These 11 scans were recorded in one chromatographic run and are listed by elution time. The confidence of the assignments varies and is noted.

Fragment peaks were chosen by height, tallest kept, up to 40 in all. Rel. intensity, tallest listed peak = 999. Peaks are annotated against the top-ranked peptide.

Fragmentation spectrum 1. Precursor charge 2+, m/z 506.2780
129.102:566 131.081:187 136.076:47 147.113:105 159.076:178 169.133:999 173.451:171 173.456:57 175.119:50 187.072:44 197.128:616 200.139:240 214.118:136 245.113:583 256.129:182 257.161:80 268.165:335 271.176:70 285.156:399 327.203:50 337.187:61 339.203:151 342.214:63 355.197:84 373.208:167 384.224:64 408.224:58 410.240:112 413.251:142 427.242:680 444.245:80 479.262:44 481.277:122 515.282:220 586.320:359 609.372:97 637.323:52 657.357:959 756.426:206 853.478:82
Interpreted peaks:
245.113: y2
373.208: y3
444.245: y4
515.282: y5
586.320: y6
657.357: y7
756.426: y8
853.478: y9
427.242: y9²⁺
159.076: b2
256.129: b3
355.197: b4
384.224: b9²⁺
337.187: b4-H2O
408.224: b5-H2O
479.262: b6-H2O
131.081: a2
327.203: a4
169.133: int. PV-CO
197.128: int. PV
200.139: int. AK
214.118: int. AAA
268.165: int. APV
271.176: int. AAK
285.156: int. AAAA
339.203: int. APVA
342.214: int. AAAK
410.240: int. PVAAA
481.277: int. PVAAAA
Ranked matches:
1. SAPVAAAAKPE | high, 99%
Monoisotopic mass: 1010.5397 Da
Protein: Outer membrane peptidoglycan-binding protein (SMUL_2633, A0AA86ANZ5)

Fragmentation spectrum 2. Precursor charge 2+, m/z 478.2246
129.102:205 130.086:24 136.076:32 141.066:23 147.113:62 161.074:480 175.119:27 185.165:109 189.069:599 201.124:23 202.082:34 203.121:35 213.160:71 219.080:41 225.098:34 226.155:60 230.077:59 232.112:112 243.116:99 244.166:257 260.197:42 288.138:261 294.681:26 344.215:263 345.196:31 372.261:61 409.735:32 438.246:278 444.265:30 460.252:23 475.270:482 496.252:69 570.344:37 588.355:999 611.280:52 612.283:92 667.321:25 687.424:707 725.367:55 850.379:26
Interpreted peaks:
175.119: y1
496.252: y4
611.280: y5
230.077: b2
202.082: a2
136.076: imm. Y
612.283: y5 13C
Ranked matches:
1. NDLDGYTR at M+2 | medium, 70%
2. something else | very low, 30%

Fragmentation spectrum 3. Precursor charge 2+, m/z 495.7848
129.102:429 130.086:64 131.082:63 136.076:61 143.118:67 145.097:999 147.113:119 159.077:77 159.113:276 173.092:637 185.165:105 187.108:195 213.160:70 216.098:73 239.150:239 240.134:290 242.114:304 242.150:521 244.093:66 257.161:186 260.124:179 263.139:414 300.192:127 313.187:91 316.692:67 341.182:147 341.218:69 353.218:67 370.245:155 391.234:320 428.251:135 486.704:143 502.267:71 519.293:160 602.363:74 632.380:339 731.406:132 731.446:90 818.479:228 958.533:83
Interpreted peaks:
263.139: y2
391.234: y3
519.293: y4
632.380: y5
316.692: y5²⁺
731.446: y6
818.479: y7
173.092: b2
260.124: b3
502.267: y4-NH3
242.114: b3-H2O
341.182: b4-H2O
145.097: a2
131.082: int. AS-CO
159.077: int. AS
159.113: int. SV-CO
185.165: int. VL-CO
187.108: int. SV
213.160: int. VL
242.150: int. LQ
257.161: int. QK
300.192: int. SVL
341.218: int. VLQ
370.245: int. LQK
428.251: int. SVLQ
Ranked matches:
1. TASVLQKPF | high, 99%
Monoisotopic mass: 989.5546 Da
Protein: Oxidoreductase, YkgE/YkgF-like (SMUL_1318, A0AA86ALB8)

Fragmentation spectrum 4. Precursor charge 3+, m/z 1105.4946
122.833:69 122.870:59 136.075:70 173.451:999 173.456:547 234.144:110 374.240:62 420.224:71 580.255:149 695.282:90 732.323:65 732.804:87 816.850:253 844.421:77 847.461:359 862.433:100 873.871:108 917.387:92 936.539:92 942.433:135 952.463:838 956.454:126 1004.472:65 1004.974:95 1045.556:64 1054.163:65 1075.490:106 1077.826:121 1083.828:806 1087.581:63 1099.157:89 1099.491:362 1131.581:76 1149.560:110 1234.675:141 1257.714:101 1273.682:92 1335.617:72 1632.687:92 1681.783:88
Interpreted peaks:
234.144: y2
420.224: y3
580.255: y4
695.282: y5
732.804: y11²⁺
1632.687: y13
816.850: y13²⁺
873.871: y14²⁺
917.387: y15²⁺
1131.581: b11
1681.783: b16
1083.828: prec-CH4SO³⁺
1099.157: prec-H2O³⁺
1099.491: prec-NH3³⁺
136.075: imm. Y
Ranked matches:
1. GM[Oxidation]VADRVTVVSYGESNPAC[Carbamidomethyl]TEHNKDC[Carbamidomethyl]WSK at M+1 | fairly high, 90%
Monoisotopic mass: 3312.4598 Da
Protein: Peptidoglycan-associated lipoprotein (pal, A0AA86ALS5)

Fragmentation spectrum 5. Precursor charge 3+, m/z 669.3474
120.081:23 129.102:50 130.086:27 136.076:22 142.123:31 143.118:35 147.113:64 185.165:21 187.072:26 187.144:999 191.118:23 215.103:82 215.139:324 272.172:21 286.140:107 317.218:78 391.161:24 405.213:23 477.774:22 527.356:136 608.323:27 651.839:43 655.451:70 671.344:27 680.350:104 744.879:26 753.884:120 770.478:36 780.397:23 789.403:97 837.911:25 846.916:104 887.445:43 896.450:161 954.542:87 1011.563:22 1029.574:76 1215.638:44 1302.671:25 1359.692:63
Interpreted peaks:
147.113: y1
317.218: y3
527.356: y5
655.451: y6
770.478: y7
1029.574: y9
1215.638: y11
608.323: y11²⁺
1302.671: y12
651.839: y12²⁺
1359.692: y13
680.350: y13²⁺
753.884: y14²⁺
789.403: y15²⁺
846.916: y16²⁺
896.450: y17²⁺
215.139: b2
129.102: y1-H2O
130.086: y1-NH3
954.542: y8-H2O
477.774: y8-H2O²⁺
1011.563: y9-H2O
671.344: y13-H2O²⁺
744.879: y14-H2O²⁺
780.397: y15-H2O²⁺
837.911: y16-H2O²⁺
887.445: y17-H2O²⁺
187.144: a2
187.072: int. DA
215.103: int. VD
286.140: int. VDA
391.161: int. DAFG
120.081: imm. F
Ranked matches:
1. TIVDAFGSGEGW[Oxidation]DKPIGLK | medium, 75%
2. something else | very low, 25%

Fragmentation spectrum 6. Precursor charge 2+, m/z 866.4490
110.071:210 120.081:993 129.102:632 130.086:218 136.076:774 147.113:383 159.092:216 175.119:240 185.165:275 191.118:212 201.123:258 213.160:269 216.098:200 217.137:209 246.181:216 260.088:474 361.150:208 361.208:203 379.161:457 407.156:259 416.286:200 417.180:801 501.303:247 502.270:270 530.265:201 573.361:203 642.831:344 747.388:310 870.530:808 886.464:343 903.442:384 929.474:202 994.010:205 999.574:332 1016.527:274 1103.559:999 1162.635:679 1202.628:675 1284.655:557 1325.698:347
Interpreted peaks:
147.113: y1
246.181: y2
416.286: y4
903.442: y8
1016.527: y9
1103.559: y10
1202.628: y11
417.180: b4
530.265: b5
129.102: y1-H2O
130.086: y1-NH3
502.270: a5
Ranked matches:
1. LGMDIVSIENEN[Deamidated]GLVK | medium, 80%
2. LGMDIVSIEN[Deamidated]ENGLVK | very low, 15%
Protein: Thioredoxin reductase (SMUL_1623, A0AA86ANX5)

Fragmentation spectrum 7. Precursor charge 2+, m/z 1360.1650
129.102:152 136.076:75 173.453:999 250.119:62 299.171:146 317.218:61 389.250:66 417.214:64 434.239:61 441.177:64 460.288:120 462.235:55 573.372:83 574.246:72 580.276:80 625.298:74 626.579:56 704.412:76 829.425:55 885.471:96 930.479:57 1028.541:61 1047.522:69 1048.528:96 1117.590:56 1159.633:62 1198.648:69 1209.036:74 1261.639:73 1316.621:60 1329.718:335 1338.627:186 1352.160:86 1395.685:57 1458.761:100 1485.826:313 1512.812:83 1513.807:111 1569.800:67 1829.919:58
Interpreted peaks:
389.250: y3
460.288: y4
573.372: y5
704.412: y6
1329.718: y12
1458.761: y13
1829.919: y16
1047.522: y18²⁺
299.171: b3
462.235: b4
625.298: b5
129.102: y1-H2O
1569.800: y14-NH3
434.239: a4
441.177: int. NYY
136.076: imm. Y
Ranked matches:
1. LANYYYTGWQEPASEIQMLANKK at M+1 | fairly high, 90%
Monoisotopic mass: 2717.3159 Da
Protein: Periplasmic monocarboxylate binding protein of TRAP transport system (SMUL_1915, A0AA86E018)

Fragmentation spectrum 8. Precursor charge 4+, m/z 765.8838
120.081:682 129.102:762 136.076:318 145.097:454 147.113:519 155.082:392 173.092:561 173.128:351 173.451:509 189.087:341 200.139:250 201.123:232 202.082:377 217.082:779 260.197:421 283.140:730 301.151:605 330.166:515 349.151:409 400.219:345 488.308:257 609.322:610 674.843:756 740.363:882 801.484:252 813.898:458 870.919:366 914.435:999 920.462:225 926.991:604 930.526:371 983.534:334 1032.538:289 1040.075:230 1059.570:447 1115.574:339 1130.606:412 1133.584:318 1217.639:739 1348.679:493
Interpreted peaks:
147.113: y1
260.197: y2
488.308: y4
801.484: y7
930.526: y8
1059.570: y9
1130.606: y10
1217.639: y11
609.322: y11²⁺
1348.679: y12
674.843: y12²⁺
740.363: y13²⁺
813.898: y14²⁺
870.919: y15²⁺
914.435: y16²⁺
920.462: y24³⁺
173.092: b2
301.151: b3
400.219: b4
1032.538: b9
1133.584: b10
129.102: y1-H2O
155.082: b2-H2O
283.140: b3-H2O
1115.574: b10-H2O
145.097: a2
173.128: int. TV-CO
200.139: int. AK
201.123: int. TV
202.082: int. SN
330.166: int. ETV
349.151: int. SNF
120.081: imm. F
Ranked matches:
1. ATQVFDKLETVSNFMMSAEENAKEVIK at M+1 | high, 99%
Monoisotopic mass: 3058.4991 Da
Protein: Chemotaxis protein (SMUL_2300, A0AA86DYQ9)

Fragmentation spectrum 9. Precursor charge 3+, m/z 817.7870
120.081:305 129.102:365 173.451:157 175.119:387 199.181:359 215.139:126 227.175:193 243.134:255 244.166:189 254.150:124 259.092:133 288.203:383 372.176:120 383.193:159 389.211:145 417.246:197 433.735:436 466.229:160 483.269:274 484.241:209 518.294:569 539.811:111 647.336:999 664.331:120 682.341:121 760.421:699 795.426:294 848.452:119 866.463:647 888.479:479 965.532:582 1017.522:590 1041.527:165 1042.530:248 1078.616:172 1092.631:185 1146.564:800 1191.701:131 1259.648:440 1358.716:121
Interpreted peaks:
175.119: y1
288.203: y2
417.246: y3
518.294: y4
647.336: y5
760.421: y6
888.479: y7
1017.522: y8
1146.564: y9
1259.648: y10
1358.716: y11
227.175: b2
1092.631: b11
1191.701: b12
199.181: a2
215.139: int. TL
243.134: int. LE
254.150: int. PGV
259.092: int. EE
372.176: int. LEE
383.193: int. PGVE
484.241: int. PGVET
Ranked matches:
1. LLPGVETPTLAVLEEQIETEIR at M+1 | high, 99%
Monoisotopic mass: 2449.3316 Da
Protein: Trigger factor (tig, A0AA86APX4)

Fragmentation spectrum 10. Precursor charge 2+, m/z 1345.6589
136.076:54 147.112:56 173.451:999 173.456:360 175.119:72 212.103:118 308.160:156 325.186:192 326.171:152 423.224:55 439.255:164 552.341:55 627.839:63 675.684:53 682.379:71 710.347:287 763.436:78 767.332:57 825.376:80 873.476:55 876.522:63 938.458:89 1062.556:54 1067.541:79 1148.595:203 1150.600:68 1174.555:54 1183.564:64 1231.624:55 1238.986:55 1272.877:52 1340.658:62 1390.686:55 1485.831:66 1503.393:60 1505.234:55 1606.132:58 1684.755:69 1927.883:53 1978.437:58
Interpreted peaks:
175.119: y1
710.347: y6
825.376: y7
938.458: y8
1148.595: y10
212.103: b2
325.186: b3
763.436: b7
876.522: b8
1174.555: y20-NH3²⁺
308.160: b3-NH3
326.171: int. LPD
423.224: int. PLPD
439.255: int. LPDL
552.341: int. PDLIL
Ranked matches:
1. NPLPDLILMDC[Carbamidomethyl]QMPILDGFETTR at M+1 | fairly high, 85%
2. something else | very low, 15%
Monoisotopic mass: 2688.2961 Da
Protein: Sensory/regulatory protein RpfC (SMUL_2357, A0AA86ANE8)

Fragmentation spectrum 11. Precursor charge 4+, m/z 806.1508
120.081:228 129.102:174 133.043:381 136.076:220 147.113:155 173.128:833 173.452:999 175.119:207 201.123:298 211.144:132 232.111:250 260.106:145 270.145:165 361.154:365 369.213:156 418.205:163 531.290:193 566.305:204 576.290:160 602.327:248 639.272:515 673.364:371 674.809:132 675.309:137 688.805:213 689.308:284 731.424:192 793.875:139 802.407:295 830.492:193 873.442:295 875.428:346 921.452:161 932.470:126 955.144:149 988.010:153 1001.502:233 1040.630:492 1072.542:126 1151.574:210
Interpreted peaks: no ion series assigned
Ranked matches: no reliable match

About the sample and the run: Species in the dataset: Sulfurospirillum multivorans and Sulfurospirillum cavolei NBRC 109482. Conditions of this sample: material: cells; extract: crude extract, short SDS gel cleanup. The peptides result from digestion with trypsin. Data were collected with HCD fragmentation on Orbitrap Fusion.